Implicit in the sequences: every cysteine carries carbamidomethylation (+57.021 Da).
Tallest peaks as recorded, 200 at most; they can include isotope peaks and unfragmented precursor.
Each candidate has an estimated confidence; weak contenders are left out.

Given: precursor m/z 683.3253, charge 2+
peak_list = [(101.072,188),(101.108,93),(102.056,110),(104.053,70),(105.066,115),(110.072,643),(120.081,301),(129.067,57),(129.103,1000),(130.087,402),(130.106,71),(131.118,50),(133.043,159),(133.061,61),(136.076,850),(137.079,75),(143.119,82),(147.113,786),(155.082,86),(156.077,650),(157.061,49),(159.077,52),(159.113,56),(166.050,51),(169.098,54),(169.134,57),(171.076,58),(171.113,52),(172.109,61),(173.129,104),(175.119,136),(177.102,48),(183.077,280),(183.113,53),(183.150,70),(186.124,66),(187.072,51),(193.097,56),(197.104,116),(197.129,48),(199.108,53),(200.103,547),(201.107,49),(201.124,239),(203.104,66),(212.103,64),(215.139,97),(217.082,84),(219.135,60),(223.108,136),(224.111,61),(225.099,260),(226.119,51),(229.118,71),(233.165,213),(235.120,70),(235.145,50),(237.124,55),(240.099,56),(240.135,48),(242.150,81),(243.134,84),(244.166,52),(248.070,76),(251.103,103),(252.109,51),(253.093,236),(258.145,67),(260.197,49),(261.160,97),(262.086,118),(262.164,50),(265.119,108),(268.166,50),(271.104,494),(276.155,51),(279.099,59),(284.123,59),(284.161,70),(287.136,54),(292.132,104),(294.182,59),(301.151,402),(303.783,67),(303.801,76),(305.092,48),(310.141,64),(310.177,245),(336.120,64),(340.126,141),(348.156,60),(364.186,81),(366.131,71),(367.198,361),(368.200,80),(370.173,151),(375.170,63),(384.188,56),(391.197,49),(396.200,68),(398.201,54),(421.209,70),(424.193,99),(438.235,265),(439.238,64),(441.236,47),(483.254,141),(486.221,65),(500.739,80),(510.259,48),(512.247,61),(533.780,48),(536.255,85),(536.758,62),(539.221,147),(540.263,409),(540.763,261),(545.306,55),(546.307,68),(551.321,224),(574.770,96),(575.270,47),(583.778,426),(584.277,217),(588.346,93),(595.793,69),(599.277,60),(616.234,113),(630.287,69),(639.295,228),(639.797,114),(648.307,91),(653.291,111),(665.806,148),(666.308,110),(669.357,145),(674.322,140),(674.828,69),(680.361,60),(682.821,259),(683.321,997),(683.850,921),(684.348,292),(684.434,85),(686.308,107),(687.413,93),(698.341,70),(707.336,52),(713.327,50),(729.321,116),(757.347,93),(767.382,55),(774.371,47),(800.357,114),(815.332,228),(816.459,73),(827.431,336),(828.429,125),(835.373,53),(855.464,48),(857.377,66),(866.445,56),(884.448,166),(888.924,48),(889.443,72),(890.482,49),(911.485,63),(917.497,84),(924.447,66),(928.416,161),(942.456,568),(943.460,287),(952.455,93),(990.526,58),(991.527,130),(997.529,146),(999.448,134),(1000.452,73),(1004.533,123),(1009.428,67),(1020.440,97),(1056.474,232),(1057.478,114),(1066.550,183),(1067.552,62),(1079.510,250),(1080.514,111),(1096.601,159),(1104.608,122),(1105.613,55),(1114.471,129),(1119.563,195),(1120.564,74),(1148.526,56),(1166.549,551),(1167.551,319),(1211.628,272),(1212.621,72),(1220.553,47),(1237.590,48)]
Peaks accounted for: 147.113 is y1 | 310.177 is y2 | 367.198 is y3 | 438.235 is y4 | 551.321 is y5 | 680.361 is y6 | 827.431 is y7 | 942.456 is y8 | 1079.510 is y9 | 540.263 is y9²⁺ | 1166.549 is y10 | 583.778 is y10²⁺ | 200.103 is b2 | 287.136 is b3 | 424.193 is b4 | 539.221 is b5 | 815.332 is b7 | 928.416 is b8 | 999.448 is b9 | 1056.474 is b10 | 129.103 is y1-H2O | 130.087 is y1-NH3 | 421.209 is y4-NH3 | 924.447 is y8-H2O | 1148.526 is y10-H2O | 574.770 is y10-H2O²⁺ | 639.295 is y11-NH3²⁺ | 183.077 is b2-NH3 | 172.109 is a2 | 396.200 is a4 | 674.322 is parent-H2O²⁺ | 683.321 is parent²⁺ | 129.067 is AG internal | 197.104 is SH-CO internal | 215.139 is EL-CO internal | 225.099 is SH internal | 242.150 is LAG internal | 243.134 is EL internal | 253.093 is HD internal | 340.126 is SHD internal | 101.072 is imm Q | 101.108 is imm K | 102.056 is imm E | 110.072 is imm H | 120.081 is imm F | 136.076 is imm Y | 130.106 is y1-H2O M+1 | 137.079 is imm Y M+1 | 201.107 is b2 M+1 | 368.200 is y3 M+1 | 439.238 is y4 M+1 | 540.763 is y9²⁺ M+1 | 575.270 is y10-H2O²⁺ M+1 | 584.277 is y10²⁺ M+1 | 639.797 is y11-NH3²⁺ M+1 | 674.828 is parent-H2O²⁺ M+1 | 828.429 is y7 M+1 | 943.460 is y8 M+1 | 1000.452 is b9 M+1 | 1057.478 is b10 M+1 | 1080.514 is y9 M+1 | 1167.551 is y10 M+1
Leading candidate: AQSHDFELAGYK - 99%
Molecular formula: C61H88N16O20
Calculated mass: 1364.6361 Da
Mass error: -0.0 ppm
Backbone bonds with an ion: 10 of 11
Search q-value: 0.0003
Source protein: Beta-ureidopropionase (LOC116289666, A0A6P8HIQ9)
Termini: one end was not made by the enzyme

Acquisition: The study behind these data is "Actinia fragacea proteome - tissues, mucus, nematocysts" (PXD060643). This one is from Actinia fragacea. Cleaved with trypsin. Fragmentation was carried out by HCD, with Q Exactive HF as the instrument.